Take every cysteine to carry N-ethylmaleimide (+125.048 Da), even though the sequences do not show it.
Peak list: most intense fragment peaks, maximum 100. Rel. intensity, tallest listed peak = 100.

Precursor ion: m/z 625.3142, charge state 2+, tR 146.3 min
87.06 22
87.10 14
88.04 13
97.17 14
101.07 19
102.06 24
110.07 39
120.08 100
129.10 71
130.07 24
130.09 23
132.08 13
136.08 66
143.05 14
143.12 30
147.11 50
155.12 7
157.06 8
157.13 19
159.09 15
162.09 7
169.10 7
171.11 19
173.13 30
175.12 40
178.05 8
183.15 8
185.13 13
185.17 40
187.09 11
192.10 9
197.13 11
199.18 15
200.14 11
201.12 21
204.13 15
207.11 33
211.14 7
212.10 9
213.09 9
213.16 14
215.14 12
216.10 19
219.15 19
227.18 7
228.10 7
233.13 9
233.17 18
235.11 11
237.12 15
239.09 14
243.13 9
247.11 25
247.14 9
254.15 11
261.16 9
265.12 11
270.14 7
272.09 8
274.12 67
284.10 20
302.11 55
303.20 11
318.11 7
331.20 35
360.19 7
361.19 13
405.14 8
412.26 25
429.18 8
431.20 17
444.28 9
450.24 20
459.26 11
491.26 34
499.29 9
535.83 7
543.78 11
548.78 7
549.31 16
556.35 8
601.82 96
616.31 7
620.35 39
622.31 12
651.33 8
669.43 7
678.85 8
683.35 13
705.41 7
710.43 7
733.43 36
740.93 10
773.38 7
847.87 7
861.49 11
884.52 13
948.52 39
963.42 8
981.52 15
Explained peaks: [(147.11, "y1 +K"), (204.13, "y2 +G"), (303.20, "y3 +V"), (450.24, "y4 +M(+15.99)"), (549.31, "y5 +V"), (620.35, "y6 +A"), (733.43, "y7 +L"), (861.49, "y8 +Q"), (948.52, "y9 +S"), (302.11, "b2 +DW"), (129.10, "y1-H2O"), (130.09, "y1-NH3"), (556.35, "y6-CH4SO"), (669.43, "y7-CH4SO"), (884.52, "y9-CH4SO"), (284.10, "b2-H2O"), (88.04, "a1"), (274.12, "a2"), (616.31, "parent-H2O 2+"), (412.26, "internal-QLAV"), (101.07, "Q immonium"), (159.09, "W immonium")]
Rank 1: DWSQLAVM(+15.99)VGK 99%
Theoretical neutral mass: 1248.6173 Da
Intensity explained: 31%
Backbone bonds with an ion: 9 of 10
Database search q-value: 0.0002
Protein match: DNA polymerase alpha catalytic subunit (PolA1, P26019)
Location: 1093-1103
Measured neutral mass: 1248.614 Da

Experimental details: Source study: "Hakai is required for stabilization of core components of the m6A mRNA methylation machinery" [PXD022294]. This sample is of Drosophila melanogaster origin. Experimental condition: strain: S2R+; material: cells; genotype: control knockdown (lacZ dsRNA). Digestion enzyme: trypsin. Mass spectrometer: Q Exactive Plus. Fragmentation method: HCD.